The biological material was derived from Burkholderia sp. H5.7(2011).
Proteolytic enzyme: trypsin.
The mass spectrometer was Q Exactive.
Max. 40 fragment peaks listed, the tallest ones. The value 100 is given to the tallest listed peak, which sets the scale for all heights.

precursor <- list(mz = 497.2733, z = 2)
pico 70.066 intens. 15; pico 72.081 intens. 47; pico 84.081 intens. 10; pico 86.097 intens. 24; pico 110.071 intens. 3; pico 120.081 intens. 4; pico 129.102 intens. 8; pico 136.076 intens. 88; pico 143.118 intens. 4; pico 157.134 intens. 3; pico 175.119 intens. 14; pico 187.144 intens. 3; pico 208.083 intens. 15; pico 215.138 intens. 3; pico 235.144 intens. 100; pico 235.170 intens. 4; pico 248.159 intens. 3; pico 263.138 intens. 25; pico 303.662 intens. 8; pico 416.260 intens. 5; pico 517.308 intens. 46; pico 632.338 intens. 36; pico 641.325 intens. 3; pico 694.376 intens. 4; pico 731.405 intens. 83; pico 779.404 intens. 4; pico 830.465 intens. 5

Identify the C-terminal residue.
Arginine, i.e. R.

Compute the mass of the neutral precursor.
992.532 Da, where the mass equals 2 times (m/z − 1.00728).

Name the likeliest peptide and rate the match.
YVVDTGLAR (prob. 99%)

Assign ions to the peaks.
y1 (175.119); y4 (416.260); y5 (517.308); y6 (632.338); y7 (731.405); y8 (830.465); b2 (263.138); a2 (235.144); Imm-V (72.081); Imm-L/I (86.097); Imm-Y (136.076)

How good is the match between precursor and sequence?
Taking 497.2718 as the calculated m/z, the error equals +3.0 ppm.

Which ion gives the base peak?
m/z 235.144 is due to a2, that is, the first 2 residues (YV), charge 1+, minus CO.

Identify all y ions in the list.
y1, y4, y5, y6, y7 and y8.

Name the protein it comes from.
ATP-dependent helicase HrpA (NCTC10661_06035, A0AAE8NK69, Burkholderia cepacia), residues 414 to 422; it is shared, with other genes numbering 18.